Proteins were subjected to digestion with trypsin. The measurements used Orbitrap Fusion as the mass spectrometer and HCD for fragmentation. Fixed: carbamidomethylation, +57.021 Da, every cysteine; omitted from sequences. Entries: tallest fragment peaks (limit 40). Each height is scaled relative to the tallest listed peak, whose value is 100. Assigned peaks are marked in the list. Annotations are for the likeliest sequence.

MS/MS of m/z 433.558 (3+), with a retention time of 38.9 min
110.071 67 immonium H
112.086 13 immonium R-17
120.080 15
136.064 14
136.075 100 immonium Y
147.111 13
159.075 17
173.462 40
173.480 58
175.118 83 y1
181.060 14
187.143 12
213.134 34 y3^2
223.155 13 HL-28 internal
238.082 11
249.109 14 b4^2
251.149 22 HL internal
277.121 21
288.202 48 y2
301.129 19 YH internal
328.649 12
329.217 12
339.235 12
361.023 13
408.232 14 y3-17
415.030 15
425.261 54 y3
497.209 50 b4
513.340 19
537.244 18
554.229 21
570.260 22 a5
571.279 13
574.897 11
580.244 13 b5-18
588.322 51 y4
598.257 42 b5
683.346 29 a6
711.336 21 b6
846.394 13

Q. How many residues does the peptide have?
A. Number of residues: 10.

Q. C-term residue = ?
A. R, arginine.

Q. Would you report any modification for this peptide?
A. Modified: yes (cyclisation to pyroglutamate on the N-terminus).

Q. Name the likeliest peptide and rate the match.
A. [Gln->pyro-Glu]-QDNRTLYHLR
Confidence: 99%

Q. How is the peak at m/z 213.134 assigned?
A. m/z 213.134 is identified as y3^2, representing the last 3 residues (HLR), charge 2+.

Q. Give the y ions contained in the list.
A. y1, y2, y3 and y4.